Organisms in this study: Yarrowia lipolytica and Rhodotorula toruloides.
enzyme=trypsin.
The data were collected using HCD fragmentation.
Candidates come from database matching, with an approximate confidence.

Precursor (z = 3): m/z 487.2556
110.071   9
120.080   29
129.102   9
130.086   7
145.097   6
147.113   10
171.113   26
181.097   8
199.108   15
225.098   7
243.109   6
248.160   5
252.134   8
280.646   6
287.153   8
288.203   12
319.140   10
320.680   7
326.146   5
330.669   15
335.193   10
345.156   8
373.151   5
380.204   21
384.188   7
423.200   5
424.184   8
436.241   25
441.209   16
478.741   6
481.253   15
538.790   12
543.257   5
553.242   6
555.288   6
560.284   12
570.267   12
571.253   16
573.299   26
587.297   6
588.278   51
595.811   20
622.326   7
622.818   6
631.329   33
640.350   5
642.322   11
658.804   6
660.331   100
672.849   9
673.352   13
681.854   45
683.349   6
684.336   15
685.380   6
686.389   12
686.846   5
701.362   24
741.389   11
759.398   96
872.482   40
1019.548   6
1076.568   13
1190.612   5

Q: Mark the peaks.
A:
- 147.113: y1 +K
- 248.160: y2 +T
- 335.193: y3 +S
- 436.241: y4 +T
- 573.299: y5 +H
- 287.153: y5^2
- 660.331: y6 +S
- 330.669: y6^2
- 759.398: y7 +V
- 380.204: y7^2
- 872.482: y8 +I
- 1019.548: y9 +F
- 1076.568: y10 +G
- 538.790: y10^2
- 1190.612: y11 +N
- 595.811: y11^2
- 631.329: y12^2 +A
- 681.854: y13^2 +T
- 199.108: b2 +PT
- 384.188: b4 +AN
- 441.209: b5 +G
- 588.278: b6 +F
- 701.362: b7 +I
- 129.102: y1-H2O
- 130.086: y1-NH3
- 555.288: y5-H2O
- 642.322: y6-H2O
- 741.389: y7-H2O
- 587.297: y11-NH3^2
- 622.326: y12-H2O^2
- 622.818: y12-NH3^2
- 672.849: y13-H2O^2
- 181.097: b2-H2O
- 252.134: b3-H2O
- 423.200: b5-H2O
- 424.184: b5-NH3
- 570.267: b6-H2O
- 571.253: b6-NH3
- 683.349: b7-H2O
- 684.336: b7-NH3
- 171.113: a2
- 560.284: a6
- 481.253: p-H2O^3
- 225.098: internal-SH
- 243.109: internal-ANG
- 319.140: internal-NGF
- 326.146: internal-SHT
- 110.071: immonium H
- 120.080: immonium F
- 673.352: y13-H2O^2 isotope

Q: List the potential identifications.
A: PTANGFIVSHTSTK - confident, 99%